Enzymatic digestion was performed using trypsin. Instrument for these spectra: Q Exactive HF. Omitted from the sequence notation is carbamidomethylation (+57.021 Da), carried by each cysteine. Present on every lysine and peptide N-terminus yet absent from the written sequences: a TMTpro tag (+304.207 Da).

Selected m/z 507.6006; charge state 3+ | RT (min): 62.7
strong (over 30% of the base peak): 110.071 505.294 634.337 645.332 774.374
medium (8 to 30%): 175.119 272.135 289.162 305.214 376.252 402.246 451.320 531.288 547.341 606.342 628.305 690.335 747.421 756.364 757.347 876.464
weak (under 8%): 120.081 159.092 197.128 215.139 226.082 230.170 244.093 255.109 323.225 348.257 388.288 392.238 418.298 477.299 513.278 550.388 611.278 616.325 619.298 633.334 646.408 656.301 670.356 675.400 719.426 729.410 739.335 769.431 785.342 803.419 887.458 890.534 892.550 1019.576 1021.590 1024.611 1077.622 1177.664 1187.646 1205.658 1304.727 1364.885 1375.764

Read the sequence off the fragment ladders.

A neutral mass of 1519.780 Da follows from the precursor at m/z 507.6006 with charge 3+.

y ladder as read from the C-terminus, with water plus a proton (19.018) as the base:
y1 175.119: +156.101 = R
y2 289.162: +114.043 = N
y3 402.246: +113.084 = L/I
y4 531.288: +129.042 = E
y5 645.332: +114.044 = N
y6 774.374: +129.042 = E
y7 887.458: +113.084 = L/I
From: last y ion; to: whole peptide (MH+); difference: 633.33 = a stretch that the mass alone does not identify

b series, reading in from the N-terminus, initial value a proton (1.007):
b1 376.252: +375.245 = A with the terminal +304.21
b2 505.294: +129.042 = E
b3 634.337: +129.043 = E
b4 747.421: +113.084 = L/I
b5 876.464: +129.043 = E

The match is the peptide AEELENELNR. Its calculated mass is 1519.780 Da. The steps do not tell L from I, so the letters chosen there are not shown by the ladders.

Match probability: 99%
Assigned peaks:
m/z 175.12: y(1)
m/z 289.16: y(2)
m/z 402.25: y(3)
m/z 531.29: y(4)
m/z 645.33: y(5)
m/z 774.37: y(6)
m/z 887.46: y(7)
m/z 376.25: b(1)
m/z 505.29: b(2)
m/z 634.34: b(3)
m/z 747.42: b(4)
m/z 876.46: b(5)
m/z 272.14: y(2)-17
m/z 513.28: y(4)-18
m/z 628.31: y(5)-17
m/z 756.36: y(6)-18
m/z 757.35: y(6)-17
m/z 616.33: b(3)-18
m/z 729.41: b(4)-18
m/z 348.26: a(1)
m/z 477.30: a(2)
m/z 606.34: a(3)
m/z 719.43: a(4)
m/z 226.08: internal EN-18
m/z 244.09: internal EN
m/z 305.21: cleaved tag